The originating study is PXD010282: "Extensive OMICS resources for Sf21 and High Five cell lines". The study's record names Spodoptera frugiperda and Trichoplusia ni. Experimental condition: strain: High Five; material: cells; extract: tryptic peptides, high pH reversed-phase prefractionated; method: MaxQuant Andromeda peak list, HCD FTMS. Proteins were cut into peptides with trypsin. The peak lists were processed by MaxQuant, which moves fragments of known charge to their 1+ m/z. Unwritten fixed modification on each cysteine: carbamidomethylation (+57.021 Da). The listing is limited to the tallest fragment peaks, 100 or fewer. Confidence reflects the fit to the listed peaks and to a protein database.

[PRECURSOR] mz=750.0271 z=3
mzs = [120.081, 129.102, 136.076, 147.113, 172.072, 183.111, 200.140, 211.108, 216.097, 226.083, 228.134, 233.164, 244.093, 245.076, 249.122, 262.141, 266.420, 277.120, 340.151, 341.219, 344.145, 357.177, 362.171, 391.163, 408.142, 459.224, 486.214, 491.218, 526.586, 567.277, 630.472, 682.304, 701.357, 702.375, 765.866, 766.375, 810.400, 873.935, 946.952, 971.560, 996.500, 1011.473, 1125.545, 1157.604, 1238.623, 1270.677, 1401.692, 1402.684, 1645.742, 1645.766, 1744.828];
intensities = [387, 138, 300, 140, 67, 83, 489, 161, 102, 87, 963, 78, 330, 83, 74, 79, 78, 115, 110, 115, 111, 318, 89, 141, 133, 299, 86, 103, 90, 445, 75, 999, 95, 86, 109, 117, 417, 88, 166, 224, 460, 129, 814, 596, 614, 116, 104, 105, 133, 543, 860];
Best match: INEFVDEYLESVKN[Deamidated]GTFDK (secure)
Modifications: deamidation on N14
Calculated monoisotopic mass: 2247.0583 Da
Mass error: +0.5 ppm
Backbone bonds with an ion: 14 of 18
Source protein: Carbonyl reductase [NADPH] 3-like (LOC113494468, A0A7E5VJZ7)
Organism: Trichoplusia ni
Observed mass: 2247.059 Da
Order not fixed by the main ion series: I1-N2, S11-V12, G15-F17
Fragment ions: 120.08 (imm F) | 129.10 (y1-H2O) | 136.08 (imm Y) | 147.11 (y1) | 200.14 (a2) | 211.11 (b2-NH3) | 216.10 (NE-CO internal) | 226.08 (NE-H2O internal) | 228.13 (b2) | 244.09 (NE internal) | 245.08 (DE internal) | 249.12 (TF internal) | 262.14 (y2) | 277.12 (EF internal) | 340.15 (b3-NH3) | 344.15 (VDE internal) | 357.18 (b3) | 362.17 (FVD internal) | 391.16 (NEF internal) | 408.14 (DEY internal) | 491.22 (EFVD internal) | 567.28 (y5) | 682.30 (y6) | 765.87 (y13++) | 810.40 (y7) | 996.50 (y9) | 1125.55 (y10) | 1238.62 (y11) | 1401.69 (y12) | 1402.68 (y12 iso1) | 1645.77 (y14) | 1744.83 (y15)